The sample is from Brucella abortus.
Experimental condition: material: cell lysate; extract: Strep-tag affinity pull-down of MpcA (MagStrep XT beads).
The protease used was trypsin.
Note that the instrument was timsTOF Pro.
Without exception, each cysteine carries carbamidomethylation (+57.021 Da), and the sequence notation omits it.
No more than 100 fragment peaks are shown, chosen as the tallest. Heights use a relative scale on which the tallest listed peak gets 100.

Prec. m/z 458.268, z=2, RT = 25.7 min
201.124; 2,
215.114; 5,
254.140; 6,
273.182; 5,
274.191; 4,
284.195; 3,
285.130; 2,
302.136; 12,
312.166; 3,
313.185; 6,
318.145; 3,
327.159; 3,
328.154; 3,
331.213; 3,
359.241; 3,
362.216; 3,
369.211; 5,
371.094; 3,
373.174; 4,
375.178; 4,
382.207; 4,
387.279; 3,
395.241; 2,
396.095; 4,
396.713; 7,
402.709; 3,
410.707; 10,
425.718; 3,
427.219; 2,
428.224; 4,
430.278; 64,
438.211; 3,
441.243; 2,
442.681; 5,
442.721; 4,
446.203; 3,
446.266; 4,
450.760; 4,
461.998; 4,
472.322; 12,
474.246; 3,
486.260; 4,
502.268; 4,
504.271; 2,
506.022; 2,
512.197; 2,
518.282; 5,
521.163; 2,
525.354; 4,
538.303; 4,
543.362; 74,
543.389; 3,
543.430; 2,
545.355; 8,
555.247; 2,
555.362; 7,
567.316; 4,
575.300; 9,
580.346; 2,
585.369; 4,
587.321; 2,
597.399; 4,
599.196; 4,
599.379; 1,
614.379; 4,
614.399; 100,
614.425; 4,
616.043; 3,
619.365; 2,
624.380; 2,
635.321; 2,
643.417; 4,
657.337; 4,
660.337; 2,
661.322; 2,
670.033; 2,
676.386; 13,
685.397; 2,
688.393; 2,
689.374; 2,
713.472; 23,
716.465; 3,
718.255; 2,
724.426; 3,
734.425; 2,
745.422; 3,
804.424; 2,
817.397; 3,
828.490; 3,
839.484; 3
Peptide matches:
  SDVALVVGR [near certain]
PTMs: none; Cleavages seen: 6 of 8; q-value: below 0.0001; Protein match: Bifunctional protein GlmU (glmU, Q577Y2); Position in protein: 49-57
Annotation: 331.21 y3; 430.28 y4; 543.36 y5; 614.40 y6; 713.47 y7; 828.49 y8; 302.14 b3; 373.17 b4; 486.26 b5; 215.11 y2-NH3; 567.32 b6-H2O